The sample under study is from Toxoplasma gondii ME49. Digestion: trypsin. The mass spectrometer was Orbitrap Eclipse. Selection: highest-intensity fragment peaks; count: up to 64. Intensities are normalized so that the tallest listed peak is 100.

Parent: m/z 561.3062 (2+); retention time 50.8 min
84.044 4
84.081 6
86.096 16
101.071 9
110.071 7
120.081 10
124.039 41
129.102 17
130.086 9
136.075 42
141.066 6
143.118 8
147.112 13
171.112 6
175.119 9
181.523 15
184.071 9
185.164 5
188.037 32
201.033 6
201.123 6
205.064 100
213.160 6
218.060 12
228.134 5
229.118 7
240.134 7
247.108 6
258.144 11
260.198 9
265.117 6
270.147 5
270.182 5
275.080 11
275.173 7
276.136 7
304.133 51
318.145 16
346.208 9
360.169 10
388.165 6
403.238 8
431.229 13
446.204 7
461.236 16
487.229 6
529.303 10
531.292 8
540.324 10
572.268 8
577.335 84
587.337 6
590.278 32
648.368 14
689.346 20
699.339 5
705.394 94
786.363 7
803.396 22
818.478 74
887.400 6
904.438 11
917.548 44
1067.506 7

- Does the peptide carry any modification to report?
  Yes, this peptide has oxidation on M2.

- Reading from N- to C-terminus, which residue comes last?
  Lysine (K).

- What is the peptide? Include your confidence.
  GM(+15.99)VLGAPGYLK
Posterior probability: 99%
Runners-up: none

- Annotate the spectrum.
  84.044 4 ?
84.081 6 immonium K-17
86.096 16 immonium L/I
101.071 9 ?
110.071 7 ?
120.081 10 ?
124.039 41 ?
129.102 17 y1-18
130.086 9 y1-17
136.075 42 immonium Y
141.066 6 b2-64
143.118 8 int LG-28
147.112 13 y1
171.112 6 int LG
175.119 9 ?
181.523 15 ?
184.071 9 ?
185.164 5 int VL-28
188.037 32 ?
201.033 6 ?
201.123 6 ?
205.064 100 b2
213.160 6 int VL
218.060 12 ?
228.134 5 ?
229.118 7 ?
240.134 7 b3-64
247.108 6 ?
258.144 11 ?
260.198 9 y2
265.117 6 ?
270.147 5 ?
270.182 5 int VLG
275.080 11 ?
275.173 7 ?
276.136 7 a3
304.133 51 b3
318.145 16 int PGY
346.208 9 ?
360.169 10 ?
388.165 6 ?
403.238 8 ?
431.229 13 int PGYL
446.204 7 ?
461.236 16 ?
487.229 6 ?
529.303 10 precursor-64(2+)
531.292 8 ?
540.324 10 ?
572.268 8 ?
577.335 84 y5
587.337 6 ?
590.278 32 ?
648.368 14 y6
689.346 20 ?
699.339 5 ?
705.394 94 y7
786.363 7 ?
803.396 22 ?
818.478 74 y8
887.400 6 ?
904.438 11 ?
917.548 44 y9
1067.506 7 ?

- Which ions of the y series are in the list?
  y1, y2, y5, y6, y7, y8 and y9.

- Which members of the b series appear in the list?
  b2 and b3.

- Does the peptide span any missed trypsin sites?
  Missed sites: 0.

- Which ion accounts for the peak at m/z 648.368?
  At m/z 648.368: y6, corresponding to the last 6 residues (APGYLK), charge 1+.